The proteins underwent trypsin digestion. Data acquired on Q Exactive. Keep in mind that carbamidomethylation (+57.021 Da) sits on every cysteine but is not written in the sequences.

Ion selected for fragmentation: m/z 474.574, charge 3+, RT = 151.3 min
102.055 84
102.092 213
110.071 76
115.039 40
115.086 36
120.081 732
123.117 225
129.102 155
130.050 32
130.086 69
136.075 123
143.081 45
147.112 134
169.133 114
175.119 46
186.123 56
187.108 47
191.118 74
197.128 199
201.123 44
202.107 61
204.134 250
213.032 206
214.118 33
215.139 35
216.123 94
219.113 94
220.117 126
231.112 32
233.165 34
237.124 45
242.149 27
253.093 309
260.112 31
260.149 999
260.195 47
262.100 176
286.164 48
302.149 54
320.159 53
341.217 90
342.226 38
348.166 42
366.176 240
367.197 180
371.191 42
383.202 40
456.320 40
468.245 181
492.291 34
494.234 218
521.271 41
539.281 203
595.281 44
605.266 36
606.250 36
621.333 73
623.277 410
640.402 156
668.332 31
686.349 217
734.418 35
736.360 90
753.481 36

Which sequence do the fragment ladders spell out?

The precursor at m/z 474.574 with charge 3+ has a neutral mass of 1420.700 Da.

y series, reading in from the C-terminus, initial value water plus a proton (19.018):
y1 147.112: +128.094 = K
y2 204.134: +57.022 = G
y3 367.197: +163.063 = Y
y4 468.245: +101.048 = T
y5 539.281: +71.036 = A
y6 686.349: +147.068 = F
Delta mass, final y ion to intact peptide (MH+): 735.36 = an unresolved gap

The b-ion series, read from the N-terminus, with a start of 1.007 (one proton):
b2 253.093: +252.086 = perhaps D + H (order unknown)
b3 366.176: +113.083 = L/I
b4 494.234: +128.058 = Q
b5 623.277: +129.043 = E
b6 736.360: +113.083 = L/I

Putting the steps together: (252.086 Da)LQELFATYGK. This is not a full sequence. Mass does not tell L from I, so L stands for either.

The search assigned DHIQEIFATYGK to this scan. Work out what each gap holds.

252.086 Da is DH, whose residues add up to 252.086.
Calculated mass 1420.699 Da; observed 1420.700 Da.

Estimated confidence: 0.99
Ion assignments:
  102.055 imm E
  110.071 imm H
  120.081 imm F
  129.102 y(1)-H2O
  130.086 y(1)-NH3
  136.075 imm Y
  147.112 y(1)
  186.123 y(2)-H2O
  187.108 y(2)-NH3
  191.118 int FA-CO
  204.134 y(2)
  219.113 int FA
  242.149 int IQ
  253.093 b(2)
  302.149 int FAT-H2O
  320.159 int FAT
  348.166 b(3)-H2O
  366.176 b(3)
  367.197 y(3)
  371.191 int IQE
  468.245 y(4)
  494.234 b(4)
  521.271 y(5)-H2O
  539.281 y(5)
  595.281 a(5)
  605.266 b(5)-H2O
  606.250 b(5)-NH3
  623.277 b(5)
  668.332 y(6)-H2O
  686.349 y(6)
  736.360 b(6)